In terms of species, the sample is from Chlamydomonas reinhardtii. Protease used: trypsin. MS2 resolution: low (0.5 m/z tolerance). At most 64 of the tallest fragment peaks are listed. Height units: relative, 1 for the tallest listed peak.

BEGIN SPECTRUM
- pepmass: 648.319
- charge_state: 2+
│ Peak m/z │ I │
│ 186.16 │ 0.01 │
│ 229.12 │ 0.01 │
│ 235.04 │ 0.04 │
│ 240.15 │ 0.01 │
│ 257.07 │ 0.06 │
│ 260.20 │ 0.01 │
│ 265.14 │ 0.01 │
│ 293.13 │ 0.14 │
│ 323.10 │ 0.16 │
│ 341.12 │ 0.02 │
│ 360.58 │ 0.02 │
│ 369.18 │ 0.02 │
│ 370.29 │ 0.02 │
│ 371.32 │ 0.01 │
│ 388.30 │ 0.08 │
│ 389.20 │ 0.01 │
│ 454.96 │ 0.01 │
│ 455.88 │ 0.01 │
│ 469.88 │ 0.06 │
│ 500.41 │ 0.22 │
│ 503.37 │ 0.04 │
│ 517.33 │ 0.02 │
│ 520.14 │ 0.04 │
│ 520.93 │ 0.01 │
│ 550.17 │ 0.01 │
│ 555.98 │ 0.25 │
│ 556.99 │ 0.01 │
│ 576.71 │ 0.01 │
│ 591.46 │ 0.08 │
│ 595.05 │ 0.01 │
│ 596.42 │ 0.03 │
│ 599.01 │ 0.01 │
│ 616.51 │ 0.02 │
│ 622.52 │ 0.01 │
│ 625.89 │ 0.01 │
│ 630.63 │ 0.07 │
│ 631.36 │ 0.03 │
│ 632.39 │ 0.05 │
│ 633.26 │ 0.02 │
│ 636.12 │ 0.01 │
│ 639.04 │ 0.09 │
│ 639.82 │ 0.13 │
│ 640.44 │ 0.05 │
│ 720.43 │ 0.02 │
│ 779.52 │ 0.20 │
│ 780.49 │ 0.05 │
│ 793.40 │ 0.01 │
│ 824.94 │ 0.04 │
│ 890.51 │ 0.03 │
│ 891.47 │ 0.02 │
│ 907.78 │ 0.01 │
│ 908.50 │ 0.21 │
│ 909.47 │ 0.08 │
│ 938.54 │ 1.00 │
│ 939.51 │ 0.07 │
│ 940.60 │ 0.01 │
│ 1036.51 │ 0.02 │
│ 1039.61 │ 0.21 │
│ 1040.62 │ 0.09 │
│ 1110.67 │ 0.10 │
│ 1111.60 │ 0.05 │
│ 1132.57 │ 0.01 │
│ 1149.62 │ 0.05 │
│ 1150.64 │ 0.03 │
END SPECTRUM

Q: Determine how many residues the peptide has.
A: 11 residues in total.

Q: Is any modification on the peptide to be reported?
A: The answer is no.

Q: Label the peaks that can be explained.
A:
y4 503.37
y5 +E 632.39
y6 +F 779.52
y8 +ME 1039.61
y9 +A 1110.67
y9++ 555.98
y10++ +A 591.46
b3 +NAA 257.07
b5 +ME 517.33
b10 1149.62
b5-NH3 500.41
y3 or b4 388.30
y7 or b8 908.50
prec-H2O++ 639.04
y5 M+1 633.26
y6 M+1 780.49
y8 M+1 1040.62
y9 M+1 1111.60
b10 M+1 1150.64

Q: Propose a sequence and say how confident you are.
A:
#1 NAAMEFEDKLK - confident, 99%

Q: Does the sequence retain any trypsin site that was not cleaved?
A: 1 altogether: after K9.

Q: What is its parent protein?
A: Translation initiation factor IF-2, chloroplastic (CHLRE_07g341850v5, A0A2K3DKN2), residues 706 to 716.

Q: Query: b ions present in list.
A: b3, b5 and b10.

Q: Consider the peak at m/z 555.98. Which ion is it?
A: That peak, m/z 555.98, is y9++: the last 9 residues (AMEFEDKLK), charge 2+.